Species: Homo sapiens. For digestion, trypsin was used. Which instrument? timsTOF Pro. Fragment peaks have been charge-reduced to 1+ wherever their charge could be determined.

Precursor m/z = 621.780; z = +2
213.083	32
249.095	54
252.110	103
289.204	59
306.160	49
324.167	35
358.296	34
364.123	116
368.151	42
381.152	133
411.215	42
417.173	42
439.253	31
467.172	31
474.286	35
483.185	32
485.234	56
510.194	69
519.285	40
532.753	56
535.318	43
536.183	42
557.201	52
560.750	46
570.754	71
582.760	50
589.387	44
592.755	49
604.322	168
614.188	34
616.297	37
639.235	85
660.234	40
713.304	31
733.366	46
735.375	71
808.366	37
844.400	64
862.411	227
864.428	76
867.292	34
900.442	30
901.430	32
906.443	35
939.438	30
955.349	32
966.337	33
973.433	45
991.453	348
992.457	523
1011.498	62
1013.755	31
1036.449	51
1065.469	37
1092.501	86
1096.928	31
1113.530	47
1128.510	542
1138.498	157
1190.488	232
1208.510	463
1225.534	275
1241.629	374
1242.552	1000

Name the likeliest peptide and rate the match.
NHEEEMNALR
Confidence in the match: 99%

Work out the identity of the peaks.
y5 = 604.322 | y6 = 733.366 | y7 = 862.411 | y8 = 991.453 | y9 = 1128.510 | b2 = 252.110 | b3 = 381.152 | b4 = 510.194 | b5 = 639.235 | b8 = 955.349 | y7-H2O = 844.400 | y8-H2O = 973.433 | b3-NH3 = 364.123 | b7-NH3 = 867.292 | parent = 1242.552

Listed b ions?
b2, b3, b4, b5 and b8.